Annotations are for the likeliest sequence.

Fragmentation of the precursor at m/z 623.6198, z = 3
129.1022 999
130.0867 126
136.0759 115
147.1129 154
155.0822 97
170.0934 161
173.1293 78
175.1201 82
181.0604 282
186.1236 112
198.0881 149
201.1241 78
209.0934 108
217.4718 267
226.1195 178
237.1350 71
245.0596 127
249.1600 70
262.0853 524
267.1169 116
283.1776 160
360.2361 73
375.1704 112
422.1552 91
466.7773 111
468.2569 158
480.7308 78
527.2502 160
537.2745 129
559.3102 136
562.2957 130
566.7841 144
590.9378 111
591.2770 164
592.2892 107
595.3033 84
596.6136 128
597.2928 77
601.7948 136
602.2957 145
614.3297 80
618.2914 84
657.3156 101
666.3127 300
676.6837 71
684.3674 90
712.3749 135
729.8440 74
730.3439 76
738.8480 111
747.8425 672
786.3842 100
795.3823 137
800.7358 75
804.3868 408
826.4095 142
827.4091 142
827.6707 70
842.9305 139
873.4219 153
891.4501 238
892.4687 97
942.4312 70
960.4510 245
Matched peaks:
ion	m/z
y1+	147.1129
y3+	360.2361
y5+	562.2957
y7+	786.3842
y8+	873.4219
y9+	960.4510
y9++	480.7308
y10++	537.2745
y11++	601.7948
y12++	666.3127
y13++	747.8425
y14++	804.3868
b2+	262.0853
b3+	375.1704
y1-H2O+	129.1022
y1-NH3+	130.0867
y2-H2O+	186.1236
y9-H2O+	942.4312
y12-H2O++	657.3156
y13-H2O++	738.8480
y14-H2O++	795.3823
b2-CH4SO+	198.0881
b2-NH3+	245.0596
internal YEE	422.1552
imm(Y)	136.0759
y11++ 13C	602.2957
Proposed peptide: NM[Oxidation]LYEELSSSHSDRGK
Reliability: confident, 99%
Theoretical neutral mass: 1867.8370 Da; Precursor mass error: +0.3 ppm; Explained intensity: 54%; Bond coverage: 11 of 15; Protein match: Corepressor interacting with RBPJ 1 (Cir1, Q9DA19); Organism: Mus musculus; Precursor neutral mass: 1867.838 Da; Residues the ladder does not order: N1-M2, S10-H11, S12-D13, R14-G15

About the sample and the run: Species: Mus musculus. Sample conditions: strain: NRAS-mutated mouse melanoma cells; material: cultured melanoma cells; medium: HAM F-12 with 10% fetal bovine serum; extract: anti-ARAF immunoprecipitation, on-bead tryptic digest. Proteins were proteolysed with trypsin. Spectra from Q Exactive HF-X, fragmentation method HCD.